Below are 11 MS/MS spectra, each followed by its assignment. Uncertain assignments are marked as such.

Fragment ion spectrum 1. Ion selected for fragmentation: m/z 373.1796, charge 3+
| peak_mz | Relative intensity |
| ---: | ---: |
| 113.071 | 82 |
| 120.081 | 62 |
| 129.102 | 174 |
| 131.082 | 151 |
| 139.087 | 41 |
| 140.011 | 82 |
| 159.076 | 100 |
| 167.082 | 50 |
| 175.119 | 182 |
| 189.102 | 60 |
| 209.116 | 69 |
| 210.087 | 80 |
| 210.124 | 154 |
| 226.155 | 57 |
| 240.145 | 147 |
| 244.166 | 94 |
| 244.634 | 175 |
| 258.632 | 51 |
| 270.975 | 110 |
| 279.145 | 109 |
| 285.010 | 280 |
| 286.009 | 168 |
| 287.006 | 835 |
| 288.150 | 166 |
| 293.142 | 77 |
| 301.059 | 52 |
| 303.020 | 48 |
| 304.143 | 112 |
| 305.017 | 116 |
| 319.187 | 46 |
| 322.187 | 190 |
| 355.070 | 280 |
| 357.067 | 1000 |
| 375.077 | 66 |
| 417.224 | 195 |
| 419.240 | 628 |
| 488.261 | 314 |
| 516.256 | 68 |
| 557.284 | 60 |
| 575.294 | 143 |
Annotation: none
Best candidate: unassigned
Neutral mass: 1116.517 Da

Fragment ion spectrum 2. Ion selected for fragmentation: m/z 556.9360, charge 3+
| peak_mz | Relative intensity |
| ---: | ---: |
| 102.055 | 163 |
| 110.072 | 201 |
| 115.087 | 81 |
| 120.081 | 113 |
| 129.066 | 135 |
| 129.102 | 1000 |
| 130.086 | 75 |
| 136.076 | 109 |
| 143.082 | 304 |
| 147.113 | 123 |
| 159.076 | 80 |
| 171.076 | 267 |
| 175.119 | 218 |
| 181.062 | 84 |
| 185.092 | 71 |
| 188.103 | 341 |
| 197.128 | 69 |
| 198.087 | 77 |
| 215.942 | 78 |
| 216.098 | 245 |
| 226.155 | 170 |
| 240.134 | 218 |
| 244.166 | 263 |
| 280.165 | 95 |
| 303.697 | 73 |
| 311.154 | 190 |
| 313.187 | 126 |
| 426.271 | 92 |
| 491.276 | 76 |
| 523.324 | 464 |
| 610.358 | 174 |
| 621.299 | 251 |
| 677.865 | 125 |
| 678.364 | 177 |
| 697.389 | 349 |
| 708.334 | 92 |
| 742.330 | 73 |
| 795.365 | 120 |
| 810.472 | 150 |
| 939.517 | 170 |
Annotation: none
Best candidate: no confident match
Neutral mass: 1667.786 Da

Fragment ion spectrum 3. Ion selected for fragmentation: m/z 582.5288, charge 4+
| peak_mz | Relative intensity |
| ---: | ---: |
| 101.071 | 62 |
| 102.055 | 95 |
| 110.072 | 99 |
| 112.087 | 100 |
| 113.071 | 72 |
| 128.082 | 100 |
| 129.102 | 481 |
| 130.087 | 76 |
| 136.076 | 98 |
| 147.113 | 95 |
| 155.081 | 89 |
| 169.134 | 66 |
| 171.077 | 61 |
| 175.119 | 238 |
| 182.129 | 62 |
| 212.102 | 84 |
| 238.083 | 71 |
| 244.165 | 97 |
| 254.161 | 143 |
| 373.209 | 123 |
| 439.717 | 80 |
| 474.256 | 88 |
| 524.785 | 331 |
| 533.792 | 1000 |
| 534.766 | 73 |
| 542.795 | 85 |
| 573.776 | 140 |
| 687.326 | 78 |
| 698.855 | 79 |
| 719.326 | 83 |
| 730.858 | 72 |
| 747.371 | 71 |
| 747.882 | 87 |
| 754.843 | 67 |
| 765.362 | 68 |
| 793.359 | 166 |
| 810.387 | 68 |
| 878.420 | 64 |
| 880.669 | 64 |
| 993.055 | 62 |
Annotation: none
Best candidate: unassigned
Neutral mass: 2326.086 Da

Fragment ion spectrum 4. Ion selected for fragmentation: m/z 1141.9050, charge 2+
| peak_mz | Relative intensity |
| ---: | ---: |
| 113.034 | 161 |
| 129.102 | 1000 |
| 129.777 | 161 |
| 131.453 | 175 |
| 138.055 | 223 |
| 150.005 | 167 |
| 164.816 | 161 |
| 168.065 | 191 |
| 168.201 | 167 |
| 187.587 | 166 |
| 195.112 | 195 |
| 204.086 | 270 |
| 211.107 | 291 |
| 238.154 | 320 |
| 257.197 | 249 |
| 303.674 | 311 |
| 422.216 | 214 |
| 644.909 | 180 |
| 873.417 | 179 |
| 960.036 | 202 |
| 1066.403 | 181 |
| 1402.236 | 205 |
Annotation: none
Best candidate: unknown
Neutral mass: 2281.795 Da

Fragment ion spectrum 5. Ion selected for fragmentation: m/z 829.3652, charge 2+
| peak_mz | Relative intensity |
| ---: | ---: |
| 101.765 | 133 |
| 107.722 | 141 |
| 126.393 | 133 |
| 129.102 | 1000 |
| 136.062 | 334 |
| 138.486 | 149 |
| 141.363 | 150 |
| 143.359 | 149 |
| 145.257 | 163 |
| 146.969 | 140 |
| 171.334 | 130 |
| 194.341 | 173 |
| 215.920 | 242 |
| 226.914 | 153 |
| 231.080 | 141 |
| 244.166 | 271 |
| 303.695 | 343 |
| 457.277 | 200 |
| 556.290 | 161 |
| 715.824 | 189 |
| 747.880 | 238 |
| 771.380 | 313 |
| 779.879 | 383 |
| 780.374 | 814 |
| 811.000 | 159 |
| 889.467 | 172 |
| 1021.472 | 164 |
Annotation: none
Best candidate: unknown
Neutral mass: 1656.716 Da

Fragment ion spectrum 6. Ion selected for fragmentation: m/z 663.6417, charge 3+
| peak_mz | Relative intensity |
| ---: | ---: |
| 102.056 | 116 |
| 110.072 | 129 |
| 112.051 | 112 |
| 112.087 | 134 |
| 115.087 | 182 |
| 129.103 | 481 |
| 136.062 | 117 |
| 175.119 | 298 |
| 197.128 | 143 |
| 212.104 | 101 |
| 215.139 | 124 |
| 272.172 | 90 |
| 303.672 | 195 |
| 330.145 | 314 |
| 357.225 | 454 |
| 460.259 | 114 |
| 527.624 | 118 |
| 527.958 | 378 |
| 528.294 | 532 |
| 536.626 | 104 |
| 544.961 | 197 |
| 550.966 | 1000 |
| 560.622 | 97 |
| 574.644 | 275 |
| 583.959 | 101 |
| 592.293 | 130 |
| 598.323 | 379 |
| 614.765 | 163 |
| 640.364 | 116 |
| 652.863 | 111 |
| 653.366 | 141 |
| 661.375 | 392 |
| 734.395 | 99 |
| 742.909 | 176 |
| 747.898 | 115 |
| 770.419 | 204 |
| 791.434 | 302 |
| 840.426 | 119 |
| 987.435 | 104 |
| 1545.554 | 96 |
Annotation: none
Best candidate: no confident match
Neutral mass: 1987.903 Da

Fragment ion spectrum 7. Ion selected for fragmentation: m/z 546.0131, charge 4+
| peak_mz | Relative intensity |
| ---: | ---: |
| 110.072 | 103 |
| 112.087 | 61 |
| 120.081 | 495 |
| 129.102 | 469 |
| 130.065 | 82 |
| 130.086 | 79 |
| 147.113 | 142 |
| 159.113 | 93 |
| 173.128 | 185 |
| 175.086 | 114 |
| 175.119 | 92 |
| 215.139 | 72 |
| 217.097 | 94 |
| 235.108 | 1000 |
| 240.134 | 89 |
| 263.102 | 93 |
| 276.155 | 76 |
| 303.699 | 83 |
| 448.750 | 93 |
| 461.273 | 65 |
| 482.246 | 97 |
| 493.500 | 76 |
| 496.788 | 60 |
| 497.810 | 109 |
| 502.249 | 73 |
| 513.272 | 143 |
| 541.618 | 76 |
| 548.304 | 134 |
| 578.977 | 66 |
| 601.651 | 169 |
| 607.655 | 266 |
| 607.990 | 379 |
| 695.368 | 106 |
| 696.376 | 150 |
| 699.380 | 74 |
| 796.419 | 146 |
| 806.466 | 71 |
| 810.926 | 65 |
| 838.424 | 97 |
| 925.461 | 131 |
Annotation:
147.113 y1 +K
276.155 y2 +E
461.273 y4 +GK
548.304 y5 +S
695.368 y6 +F
796.419 y7 +T
925.461 y8 +E
263.102 b2 +DF
129.102 y1-H2O
130.086 y1-NH3
810.926 y14-H3PO4 2+
235.108 a2
112.087 immonium R-NH3
120.081 immonium F
Best candidate: DFSLVRENS[Phospho]KETFSGKEK - 65%; alternatively DFS[Phospho]LVRENSKETFSGKEK - 35%
The fragments leave the site open.
Neutral mass: 2180.023 Da

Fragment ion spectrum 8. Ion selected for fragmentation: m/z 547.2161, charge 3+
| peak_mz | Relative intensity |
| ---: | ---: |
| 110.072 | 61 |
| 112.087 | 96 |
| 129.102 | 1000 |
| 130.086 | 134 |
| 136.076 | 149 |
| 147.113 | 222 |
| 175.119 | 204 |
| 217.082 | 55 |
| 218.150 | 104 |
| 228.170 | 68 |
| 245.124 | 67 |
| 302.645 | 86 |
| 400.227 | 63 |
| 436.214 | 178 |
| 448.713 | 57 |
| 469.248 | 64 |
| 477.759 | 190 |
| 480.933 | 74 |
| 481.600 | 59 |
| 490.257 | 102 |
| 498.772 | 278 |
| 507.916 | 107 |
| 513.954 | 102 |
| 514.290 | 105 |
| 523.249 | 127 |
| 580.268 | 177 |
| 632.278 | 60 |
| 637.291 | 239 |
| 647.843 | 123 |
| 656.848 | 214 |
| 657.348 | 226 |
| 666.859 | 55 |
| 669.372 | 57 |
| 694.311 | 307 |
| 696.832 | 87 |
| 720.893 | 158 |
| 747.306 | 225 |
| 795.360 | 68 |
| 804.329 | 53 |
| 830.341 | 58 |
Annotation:
175.119 y1 +R
436.214 y4 +SSS
523.249 y5 +S
580.268 y6 +G
637.291 y7 +G
694.311 y8 +G
795.360 y9 +T
245.124 y2-NH3
632.278 b6-H3PO4
747.306 b7-H3PO4
112.087 immonium R-NH3
136.076 immonium Y
Best candidate: GGS[Phospho]REYDTGGGSSSSR - 98%
Modifications: phosphorylation on S3
Elemental formula: C59H95N22O31P
Neutral mass: 1638.626 Da

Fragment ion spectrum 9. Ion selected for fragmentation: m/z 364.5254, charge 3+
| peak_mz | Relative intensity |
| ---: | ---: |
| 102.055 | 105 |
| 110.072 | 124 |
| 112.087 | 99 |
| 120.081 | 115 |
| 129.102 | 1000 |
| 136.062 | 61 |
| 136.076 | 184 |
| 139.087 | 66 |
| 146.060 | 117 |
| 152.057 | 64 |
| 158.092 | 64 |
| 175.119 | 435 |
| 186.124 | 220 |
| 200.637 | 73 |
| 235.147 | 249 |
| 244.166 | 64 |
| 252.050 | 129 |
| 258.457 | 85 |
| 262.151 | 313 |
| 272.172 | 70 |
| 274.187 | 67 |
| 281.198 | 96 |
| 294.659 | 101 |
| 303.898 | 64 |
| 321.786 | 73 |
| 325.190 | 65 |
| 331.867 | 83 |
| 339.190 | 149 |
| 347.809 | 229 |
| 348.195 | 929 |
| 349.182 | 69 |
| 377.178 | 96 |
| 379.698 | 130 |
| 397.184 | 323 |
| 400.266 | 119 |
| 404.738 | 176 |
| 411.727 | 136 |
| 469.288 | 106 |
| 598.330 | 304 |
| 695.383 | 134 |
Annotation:
175.119 y1 +R
400.266 y3 +PK
200.637 y3 2+
397.184 y6 2+ +PES[Phospho]
186.124 b2 +GK
158.092 y1-NH3
469.288 y4-H3PO4
235.147 y4-H3PO4 2+
598.330 y5-H3PO4
695.383 y6-H3PO4
348.195 y6-H3PO4 2+
404.738 y7-H3PO4 2+
281.198 b3-H2O
331.867 precursor-H3PO4 3+
102.055 immonium E
112.087 immonium R-NH3
Best candidate: GKLPES[Phospho]PKR - 99%
Modifications: phosphorylation on S6
Elemental formula: C44H79N14O16P
Neutral mass: 1090.554 Da

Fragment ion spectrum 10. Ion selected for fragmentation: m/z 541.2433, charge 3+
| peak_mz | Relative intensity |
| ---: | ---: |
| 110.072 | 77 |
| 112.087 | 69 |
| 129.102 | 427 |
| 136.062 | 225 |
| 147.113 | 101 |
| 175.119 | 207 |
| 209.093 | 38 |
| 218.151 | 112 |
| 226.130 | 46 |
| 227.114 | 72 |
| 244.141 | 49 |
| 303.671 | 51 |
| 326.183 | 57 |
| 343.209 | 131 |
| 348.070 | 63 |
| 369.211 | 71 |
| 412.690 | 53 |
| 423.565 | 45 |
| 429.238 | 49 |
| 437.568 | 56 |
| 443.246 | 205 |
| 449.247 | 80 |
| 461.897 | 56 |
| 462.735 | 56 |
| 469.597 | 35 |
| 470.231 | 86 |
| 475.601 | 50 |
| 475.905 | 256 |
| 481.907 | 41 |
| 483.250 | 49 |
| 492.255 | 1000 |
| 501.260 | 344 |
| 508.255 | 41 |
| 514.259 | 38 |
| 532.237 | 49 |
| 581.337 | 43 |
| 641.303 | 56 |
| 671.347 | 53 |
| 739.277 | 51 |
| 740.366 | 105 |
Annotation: none
Best candidate: unassigned
Neutral mass: 1620.708 Da

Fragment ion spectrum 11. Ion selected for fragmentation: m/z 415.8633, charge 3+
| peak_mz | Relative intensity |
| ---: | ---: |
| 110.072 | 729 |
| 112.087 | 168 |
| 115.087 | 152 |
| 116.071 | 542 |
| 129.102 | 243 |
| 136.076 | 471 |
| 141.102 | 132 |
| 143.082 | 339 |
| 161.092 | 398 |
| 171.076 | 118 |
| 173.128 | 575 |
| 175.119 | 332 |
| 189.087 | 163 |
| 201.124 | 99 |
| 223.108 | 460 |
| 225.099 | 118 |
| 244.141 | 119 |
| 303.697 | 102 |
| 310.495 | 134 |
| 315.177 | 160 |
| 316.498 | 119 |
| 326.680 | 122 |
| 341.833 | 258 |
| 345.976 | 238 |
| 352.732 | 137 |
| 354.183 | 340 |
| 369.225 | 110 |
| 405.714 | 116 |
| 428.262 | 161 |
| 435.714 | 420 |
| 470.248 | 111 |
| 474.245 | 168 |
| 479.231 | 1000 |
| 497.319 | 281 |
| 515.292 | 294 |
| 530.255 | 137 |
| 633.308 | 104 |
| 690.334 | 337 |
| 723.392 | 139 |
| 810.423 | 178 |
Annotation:
175.119 y1 +R
201.124 b2 +SL
633.308 b6
244.141 y2-H3PO4
315.177 y3-H3PO4
428.262 y4-H3PO4
515.292 y5-H3PO4
326.680 y6-H3PO4 2+
723.392 y7-H3PO4
810.423 y8-H3PO4
405.714 y8-H3PO4 2+
474.245 y9-H3PO4 2+
173.128 a2
110.072 immonium H
112.087 immonium R-NH3
Best candidate: SLHSAHSLAS[Phospho]R - 98%
Modifications: phosphorylation on S10
Elemental formula: C48H81N18O19P
Neutral mass: 1244.568 Da

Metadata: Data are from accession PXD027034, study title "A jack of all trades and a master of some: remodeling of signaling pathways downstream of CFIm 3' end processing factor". The origin of the sample is Homo sapiens. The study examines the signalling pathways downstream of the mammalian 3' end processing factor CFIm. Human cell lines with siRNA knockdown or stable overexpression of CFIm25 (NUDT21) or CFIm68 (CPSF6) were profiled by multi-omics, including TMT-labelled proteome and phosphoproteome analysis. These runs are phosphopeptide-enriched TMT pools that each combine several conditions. Instrument: Q Exactive HF.